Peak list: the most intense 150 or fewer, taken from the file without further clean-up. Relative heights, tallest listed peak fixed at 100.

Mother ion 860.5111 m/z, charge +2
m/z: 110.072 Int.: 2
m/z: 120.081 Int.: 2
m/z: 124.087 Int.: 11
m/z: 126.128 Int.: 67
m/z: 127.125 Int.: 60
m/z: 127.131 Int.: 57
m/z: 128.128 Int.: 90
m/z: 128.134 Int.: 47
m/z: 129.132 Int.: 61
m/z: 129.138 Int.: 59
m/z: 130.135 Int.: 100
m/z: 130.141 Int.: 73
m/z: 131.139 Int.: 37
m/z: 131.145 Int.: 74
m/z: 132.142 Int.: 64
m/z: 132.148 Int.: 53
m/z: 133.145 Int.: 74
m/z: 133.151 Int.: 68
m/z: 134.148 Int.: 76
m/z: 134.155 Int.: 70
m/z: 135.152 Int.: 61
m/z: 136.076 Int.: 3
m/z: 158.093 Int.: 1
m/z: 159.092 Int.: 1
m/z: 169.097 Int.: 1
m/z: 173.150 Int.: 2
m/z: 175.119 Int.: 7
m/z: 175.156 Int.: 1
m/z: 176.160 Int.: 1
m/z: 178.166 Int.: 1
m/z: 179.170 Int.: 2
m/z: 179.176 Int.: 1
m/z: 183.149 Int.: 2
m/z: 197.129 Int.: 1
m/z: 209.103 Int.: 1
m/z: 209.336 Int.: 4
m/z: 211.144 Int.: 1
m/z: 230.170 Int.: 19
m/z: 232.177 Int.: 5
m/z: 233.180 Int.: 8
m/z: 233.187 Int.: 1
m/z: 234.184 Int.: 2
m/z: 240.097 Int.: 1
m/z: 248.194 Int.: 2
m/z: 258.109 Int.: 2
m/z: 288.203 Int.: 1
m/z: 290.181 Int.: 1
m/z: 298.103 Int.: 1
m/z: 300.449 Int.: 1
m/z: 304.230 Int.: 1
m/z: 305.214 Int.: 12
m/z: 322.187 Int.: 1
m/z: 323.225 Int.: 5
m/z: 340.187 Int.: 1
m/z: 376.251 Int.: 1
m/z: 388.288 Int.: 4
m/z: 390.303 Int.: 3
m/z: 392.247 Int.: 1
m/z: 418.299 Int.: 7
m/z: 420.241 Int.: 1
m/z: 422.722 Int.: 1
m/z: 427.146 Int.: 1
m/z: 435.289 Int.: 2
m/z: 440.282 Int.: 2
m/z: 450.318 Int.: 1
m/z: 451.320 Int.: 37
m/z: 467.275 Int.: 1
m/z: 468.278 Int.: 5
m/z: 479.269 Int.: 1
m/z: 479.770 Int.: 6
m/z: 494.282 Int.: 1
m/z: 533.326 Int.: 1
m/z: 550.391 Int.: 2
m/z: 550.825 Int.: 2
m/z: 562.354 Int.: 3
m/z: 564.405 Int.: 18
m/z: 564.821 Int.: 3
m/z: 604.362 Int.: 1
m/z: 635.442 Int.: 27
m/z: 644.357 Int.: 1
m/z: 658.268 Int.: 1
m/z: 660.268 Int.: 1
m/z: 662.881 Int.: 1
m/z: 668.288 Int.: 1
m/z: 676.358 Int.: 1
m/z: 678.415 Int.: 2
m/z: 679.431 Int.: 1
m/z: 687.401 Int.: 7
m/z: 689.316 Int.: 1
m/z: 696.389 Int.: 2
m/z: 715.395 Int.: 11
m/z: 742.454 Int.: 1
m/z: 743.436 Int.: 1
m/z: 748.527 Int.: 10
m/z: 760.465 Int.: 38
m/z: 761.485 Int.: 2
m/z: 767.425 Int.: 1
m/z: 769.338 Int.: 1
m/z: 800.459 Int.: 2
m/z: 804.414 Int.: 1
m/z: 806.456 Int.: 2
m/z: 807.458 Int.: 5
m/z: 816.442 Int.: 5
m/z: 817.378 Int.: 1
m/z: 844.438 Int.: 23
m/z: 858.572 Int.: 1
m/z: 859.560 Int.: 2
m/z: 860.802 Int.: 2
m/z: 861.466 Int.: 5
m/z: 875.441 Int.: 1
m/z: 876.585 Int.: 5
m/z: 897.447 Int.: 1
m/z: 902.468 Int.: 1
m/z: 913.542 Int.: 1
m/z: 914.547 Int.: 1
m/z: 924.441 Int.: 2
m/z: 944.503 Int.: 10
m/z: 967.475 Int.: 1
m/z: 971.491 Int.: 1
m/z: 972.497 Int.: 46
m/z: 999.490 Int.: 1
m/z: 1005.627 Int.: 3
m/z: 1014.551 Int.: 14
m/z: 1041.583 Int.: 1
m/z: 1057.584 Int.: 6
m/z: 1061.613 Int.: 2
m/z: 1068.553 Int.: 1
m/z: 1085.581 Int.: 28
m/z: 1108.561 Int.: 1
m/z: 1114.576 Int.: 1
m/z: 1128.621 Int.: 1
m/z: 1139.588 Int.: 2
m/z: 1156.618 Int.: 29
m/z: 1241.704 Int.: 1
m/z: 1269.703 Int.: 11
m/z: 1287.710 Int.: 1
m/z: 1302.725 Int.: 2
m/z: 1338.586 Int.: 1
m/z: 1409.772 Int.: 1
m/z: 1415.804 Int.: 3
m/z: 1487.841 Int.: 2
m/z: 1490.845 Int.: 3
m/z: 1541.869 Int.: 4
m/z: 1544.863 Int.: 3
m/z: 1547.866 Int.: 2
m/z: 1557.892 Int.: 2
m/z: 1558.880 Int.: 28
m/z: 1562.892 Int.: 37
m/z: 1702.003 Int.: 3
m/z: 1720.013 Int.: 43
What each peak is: {"451.320": "y1", "564.405": "y2", "635.442": "y3", "748.527": "y4", "876.585": "y5", "1005.627": "y6", "1302.725": "y9", "418.299": "b1", "533.326": "b2", "644.357": "b3", "715.395": "b4", "844.438": "b5", "972.497": "b6", "1085.581": "b7", "1156.618": "b8", "1269.703": "b9", "1068.553": "b7-NH3", "1139.588": "b8-NH3", "390.303": "a1", "687.401": "a4", "816.442": "a5", "944.503": "a6", "1057.584": "a7", "1128.621": "a8", "1241.704": "a9", "1720.013": "prec", "240.097": "EQ-H2O internal", "258.109": "EQ internal", "298.103": "DE[Dehydrated]A internal", "427.146": "DE[Dehydrated]AE internal", "305.214": "intact tag", "126.128": "tag reporter", "127.125": "tag reporter", "127.131": "tag reporter", "128.128": "tag reporter", "128.134": "tag reporter", "129.132": "tag reporter", "129.138": "tag reporter", "130.135": "tag reporter", "130.141": "tag reporter", "131.139": "tag reporter", "131.145": "tag reporter", "132.142": "tag reporter", "132.148": "tag reporter", "133.145": "tag reporter", "133.151": "tag reporter", "134.148": "tag reporter", "134.155": "tag reporter", "135.152": "tag reporter"}
Sequences that fit:
1. [TMTpro]-LDE[Dehydrated]AEQLALK[TMTpro], 0.45
2. [TMTpro]-LDE[Dehydrated]AEQIALK[TMTpro], 0.45
The I/L forms fit the peaks equally well.
Measured neutral mass: 1719.008 Da

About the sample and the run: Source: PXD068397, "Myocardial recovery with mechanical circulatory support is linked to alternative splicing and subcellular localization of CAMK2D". Organism of origin: Homo sapiens. Enzymatic digestion was performed using trypsin. Source instrument: Q Exactive HF-X. Fragments with a clear isotope pattern were recalculated as singly charged ions.